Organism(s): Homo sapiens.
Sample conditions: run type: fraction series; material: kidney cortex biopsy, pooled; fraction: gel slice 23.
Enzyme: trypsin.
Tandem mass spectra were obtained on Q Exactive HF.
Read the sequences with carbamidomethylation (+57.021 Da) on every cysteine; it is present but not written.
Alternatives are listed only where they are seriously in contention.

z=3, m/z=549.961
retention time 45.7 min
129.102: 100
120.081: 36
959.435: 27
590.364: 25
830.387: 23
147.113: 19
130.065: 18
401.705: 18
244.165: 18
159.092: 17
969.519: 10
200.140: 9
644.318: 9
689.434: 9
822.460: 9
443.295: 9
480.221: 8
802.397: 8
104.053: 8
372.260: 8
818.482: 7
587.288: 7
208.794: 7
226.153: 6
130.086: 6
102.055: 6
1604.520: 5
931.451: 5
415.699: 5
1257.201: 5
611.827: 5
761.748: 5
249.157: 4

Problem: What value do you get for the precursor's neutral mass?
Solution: 1646.861 Da, the result of (m/z minus 1.00728) times 3.

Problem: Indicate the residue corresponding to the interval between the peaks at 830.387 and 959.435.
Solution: That is a gap of 129.048, so it matches glutamate (E) (residue mass 129.043).

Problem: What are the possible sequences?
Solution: MGRLEGWEVFAKPK, confident, 99%

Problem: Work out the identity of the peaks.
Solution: y1 147.113, y2 244.165, y3 372.260, y4 443.295, y5 590.364, y6 689.434, y7 818.482, b5 587.288, b6 644.318, b7 830.387, b7++ 415.699, b8 959.435, b8++ 480.221, y1-H2O 129.102, y1-NH3 130.086, y2-H2O 226.153, a7 802.397, internal AK 200.140, imm E 102.055, imm M 104.053, imm F 120.081, imm W 159.092

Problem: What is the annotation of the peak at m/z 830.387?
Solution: Ion: b7. m/z: 830.387. Corresponds to the first 7 residues (MGRLEGW), charge 1+.

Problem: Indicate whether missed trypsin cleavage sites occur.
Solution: The number of missed sites is 1: after R3.

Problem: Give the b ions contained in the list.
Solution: b5, b6, b7 and b8.